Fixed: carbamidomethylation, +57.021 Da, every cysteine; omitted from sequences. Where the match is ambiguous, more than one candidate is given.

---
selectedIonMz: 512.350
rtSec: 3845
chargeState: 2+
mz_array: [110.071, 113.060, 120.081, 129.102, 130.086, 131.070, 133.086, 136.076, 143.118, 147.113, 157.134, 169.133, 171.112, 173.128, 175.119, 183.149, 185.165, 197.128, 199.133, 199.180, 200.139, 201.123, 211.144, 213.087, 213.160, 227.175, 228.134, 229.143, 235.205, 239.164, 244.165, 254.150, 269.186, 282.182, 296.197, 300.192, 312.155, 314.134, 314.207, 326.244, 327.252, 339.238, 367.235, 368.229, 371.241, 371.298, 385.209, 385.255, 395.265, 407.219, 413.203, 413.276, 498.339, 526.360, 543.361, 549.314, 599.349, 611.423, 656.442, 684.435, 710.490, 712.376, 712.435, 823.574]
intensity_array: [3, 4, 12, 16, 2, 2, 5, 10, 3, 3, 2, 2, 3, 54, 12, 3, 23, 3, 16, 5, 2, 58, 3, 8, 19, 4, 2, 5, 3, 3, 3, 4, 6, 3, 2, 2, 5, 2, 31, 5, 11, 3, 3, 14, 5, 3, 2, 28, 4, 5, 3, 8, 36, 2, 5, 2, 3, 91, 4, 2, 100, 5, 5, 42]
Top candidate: SLIVLIPLR - very high
Formula: C49H90N12O11
Calculated monoisotopic mass: 1022.6852 Da
Intensity explained: 73%
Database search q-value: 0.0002
Taxon: Drosophila melanogaster
Ions assigned: 175.119: y1; 385.255: y3; 498.339: y4; 611.423: y5; 710.490: y6; 823.574: y7; 201.123: b2; 314.207: b3; 413.276: b4; 526.360: b5; 368.229: y3-NH3; 296.197: b3-H2O; 395.265: b4-H2O; 173.128: a2; 183.149: internal IP-CO; 185.165: internal IV-CO; 199.180: internal LI-CO; 211.144: internal IP; 213.160: internal IV; 227.175: internal LI; 326.244: internal LIV

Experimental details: Organism of origin: Drosophila melanogaster. TurboID proximity labeling in Drosophila ovaries was used to map the proximal proteome of the piRNA biogenesis endoribonuclease Zucchini (Zuc). Biotinylated peptides from ovaries expressing Zuc-TurboID were compared with a control TurboID construct, here a nuclear export signal (NES) TurboID. Sample details: material: ovary; genotype: transgenic Zucchini-TurboID; treatment: bait: Zucchini-TurboID; extract: streptavidin-enriched biotinylated peptides. Protease used: trypsin. Instrument: Orbitrap Eclipse; fragmentation: HCD.